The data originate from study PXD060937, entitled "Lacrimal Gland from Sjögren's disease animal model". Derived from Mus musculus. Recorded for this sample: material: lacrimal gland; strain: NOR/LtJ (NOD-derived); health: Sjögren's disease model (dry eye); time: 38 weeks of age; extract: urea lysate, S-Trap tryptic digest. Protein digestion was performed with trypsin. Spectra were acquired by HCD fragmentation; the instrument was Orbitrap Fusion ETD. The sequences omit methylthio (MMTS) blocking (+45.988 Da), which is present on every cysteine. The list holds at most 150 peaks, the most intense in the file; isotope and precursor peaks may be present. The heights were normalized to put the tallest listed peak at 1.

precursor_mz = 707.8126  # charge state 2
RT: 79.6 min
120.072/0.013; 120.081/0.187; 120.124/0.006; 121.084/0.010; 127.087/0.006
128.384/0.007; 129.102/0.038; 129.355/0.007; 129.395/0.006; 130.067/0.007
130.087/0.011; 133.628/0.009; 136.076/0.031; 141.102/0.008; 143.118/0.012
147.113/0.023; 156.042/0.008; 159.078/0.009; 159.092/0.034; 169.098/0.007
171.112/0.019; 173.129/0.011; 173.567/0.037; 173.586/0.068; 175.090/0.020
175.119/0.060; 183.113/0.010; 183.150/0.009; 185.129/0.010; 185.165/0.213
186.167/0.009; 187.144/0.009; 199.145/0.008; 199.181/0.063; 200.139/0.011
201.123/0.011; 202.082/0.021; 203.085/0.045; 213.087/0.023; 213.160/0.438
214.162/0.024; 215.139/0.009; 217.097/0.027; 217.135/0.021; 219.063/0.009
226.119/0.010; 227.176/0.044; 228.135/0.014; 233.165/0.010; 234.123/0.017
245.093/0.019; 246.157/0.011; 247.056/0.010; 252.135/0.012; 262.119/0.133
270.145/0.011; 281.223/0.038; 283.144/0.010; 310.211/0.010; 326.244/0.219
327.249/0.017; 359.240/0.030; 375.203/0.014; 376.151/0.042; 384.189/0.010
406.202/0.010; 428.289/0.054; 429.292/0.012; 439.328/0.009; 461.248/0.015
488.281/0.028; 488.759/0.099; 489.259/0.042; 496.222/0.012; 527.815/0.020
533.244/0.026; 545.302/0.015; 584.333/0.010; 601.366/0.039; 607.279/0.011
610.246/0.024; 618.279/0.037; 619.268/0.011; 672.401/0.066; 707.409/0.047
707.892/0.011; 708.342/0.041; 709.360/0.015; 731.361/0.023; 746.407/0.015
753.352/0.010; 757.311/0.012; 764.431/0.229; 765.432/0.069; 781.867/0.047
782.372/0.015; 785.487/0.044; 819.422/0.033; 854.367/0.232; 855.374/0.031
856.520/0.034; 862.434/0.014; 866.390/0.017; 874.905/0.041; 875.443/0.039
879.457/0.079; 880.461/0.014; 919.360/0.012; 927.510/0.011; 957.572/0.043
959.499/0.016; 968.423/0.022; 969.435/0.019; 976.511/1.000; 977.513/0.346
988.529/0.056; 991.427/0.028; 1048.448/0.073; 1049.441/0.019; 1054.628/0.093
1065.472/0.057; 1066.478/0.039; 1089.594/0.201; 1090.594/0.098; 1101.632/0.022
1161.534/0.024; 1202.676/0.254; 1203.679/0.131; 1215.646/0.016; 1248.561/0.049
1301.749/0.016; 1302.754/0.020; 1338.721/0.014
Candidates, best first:
1. MAFPCFDEPALK (0.90)
Molecular formula: C64H95N13O17S3
Theoretical neutral mass: 1413.6131 Da
Error: -1.7 ppm
Explained intensity: 10%
Cleavages seen: 6 of 11
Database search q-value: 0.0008
Order not shown by the fragments: M1-A2, F6-E8, P9-L11
Interpreted peaks: F immonium 120.081, F immonium isotope 121.084, y1-H2O 129.102, y1-NH3 130.087, y1 147.113, a2 175.090, b2 203.085, y4 428.289, y4 isotope 429.292, y9^2+ 533.244, y7 819.422, y8 968.423, y8 isotope 969.435, y9-NH3 1048.448, y9 1065.472, y9 isotope 1066.478